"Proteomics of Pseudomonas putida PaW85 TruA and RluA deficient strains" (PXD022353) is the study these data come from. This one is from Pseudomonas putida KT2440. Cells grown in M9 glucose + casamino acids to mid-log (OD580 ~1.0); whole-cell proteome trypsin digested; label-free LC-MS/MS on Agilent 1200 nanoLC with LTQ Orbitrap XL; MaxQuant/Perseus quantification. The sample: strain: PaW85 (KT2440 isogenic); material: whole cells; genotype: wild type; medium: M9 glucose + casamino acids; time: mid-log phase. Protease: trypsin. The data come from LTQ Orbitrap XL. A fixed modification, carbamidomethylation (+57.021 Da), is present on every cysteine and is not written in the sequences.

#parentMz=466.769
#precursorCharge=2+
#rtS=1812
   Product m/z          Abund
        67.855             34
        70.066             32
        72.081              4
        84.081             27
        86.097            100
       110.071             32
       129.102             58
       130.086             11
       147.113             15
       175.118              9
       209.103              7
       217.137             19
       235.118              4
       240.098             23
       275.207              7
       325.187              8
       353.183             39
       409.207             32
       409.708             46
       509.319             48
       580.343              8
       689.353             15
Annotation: 70.066 is Imm-P, 84.081 is Imm-K-NH3, 86.097 is Imm-L/I, 110.071 is Imm-H, 129.102 is y1-H2O+, 130.086 is y1-NH3+, 147.113 is y1+, 235.118 is int PH, 240.098 is b2+, 275.207 is y2+, 325.187 is a3+, 353.183 is b3+, 509.319 is y4+
ID: [Gln->pyro-Glu]-QQLAPHKK [0.99]
Modified residues: cyclisation to pyroglutamate on the N-terminus; Elemental formula: C42H69N13O11; Backbone bonds with an ion: 5 of 7; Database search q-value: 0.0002; Protein match: Probable ATP-binding protein YheS (yheS, Q88RD6); Protein's organism: Pseudomonas putida; Measured neutral mass: 931.523 Da